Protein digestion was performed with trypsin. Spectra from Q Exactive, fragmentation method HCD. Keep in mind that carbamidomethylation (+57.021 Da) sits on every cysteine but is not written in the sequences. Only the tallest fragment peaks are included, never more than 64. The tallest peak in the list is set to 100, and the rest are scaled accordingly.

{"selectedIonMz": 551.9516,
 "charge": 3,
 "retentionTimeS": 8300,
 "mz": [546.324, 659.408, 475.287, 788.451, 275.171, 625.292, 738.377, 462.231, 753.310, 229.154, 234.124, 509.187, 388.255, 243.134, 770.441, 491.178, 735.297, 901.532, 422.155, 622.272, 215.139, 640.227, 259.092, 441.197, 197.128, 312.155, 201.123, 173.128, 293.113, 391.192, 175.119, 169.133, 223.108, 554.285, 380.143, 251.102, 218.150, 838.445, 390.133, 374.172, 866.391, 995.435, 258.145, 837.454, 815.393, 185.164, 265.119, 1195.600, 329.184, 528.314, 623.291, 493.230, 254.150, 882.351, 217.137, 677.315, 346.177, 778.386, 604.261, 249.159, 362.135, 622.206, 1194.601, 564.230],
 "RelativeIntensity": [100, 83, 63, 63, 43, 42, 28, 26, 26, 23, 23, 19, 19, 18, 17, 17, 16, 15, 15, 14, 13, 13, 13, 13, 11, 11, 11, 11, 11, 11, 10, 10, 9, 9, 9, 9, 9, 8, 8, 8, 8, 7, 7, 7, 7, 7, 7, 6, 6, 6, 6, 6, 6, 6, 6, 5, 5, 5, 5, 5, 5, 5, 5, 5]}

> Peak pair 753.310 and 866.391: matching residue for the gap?
The spacing comes out at 113.081. That corresponds to leucine or isoleucine (L/I), residue mass 113.084.

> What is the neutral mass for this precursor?
It comes to 1652.833 Da, via (m/z − 1.00728) × 3.

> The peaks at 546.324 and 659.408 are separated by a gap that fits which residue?
With a residue mass of 113.084, leucine or isoleucine (L/I) matches the gap of 113.084.

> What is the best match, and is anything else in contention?
ISYEEMLELASLGAK
Match confidence: very high
Not ruled out: -

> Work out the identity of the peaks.
173.128 (a2); 201.123 (b2); 215.139 (LE-28 internal); 218.150 (y2); 223.108 (SY-28 internal); 243.134 (LE internal); 251.102 (SY internal); 258.145 (y3-17); 259.092 (EE internal); 265.119 (YE-28 internal); 275.171 (y3); 293.113 (YE internal); 329.184 (ASLG internal); 346.177 (b3-18); 362.135 (SYE-18 internal); 374.172 (EML internal); 380.143 (SYE internal); 388.255 (y4); 390.133 (EEM internal); 422.155 (YEE internal); 475.287 (y5); 493.230 (b4); 509.187 (SYEE internal); 528.314 (y6-18); 546.324 (y6); 604.261 (b5-18); 622.272 (b5); 659.408 (y7); 735.297 (b6-18); 753.310 (b6); 770.441 (y8-18); 788.451 (y8); 866.391 (b7); 901.532 (y9); 995.435 (b8)
Probable co-eluting peptide: NFPVDELVLYASER, charge 3, m/z 551.28; its peaks: 175.119 (y1); 391.192 (y3); 462.231 (y4); 625.292 (y5); 738.377 (y6); 815.393 (b7); 1194.601 (y10)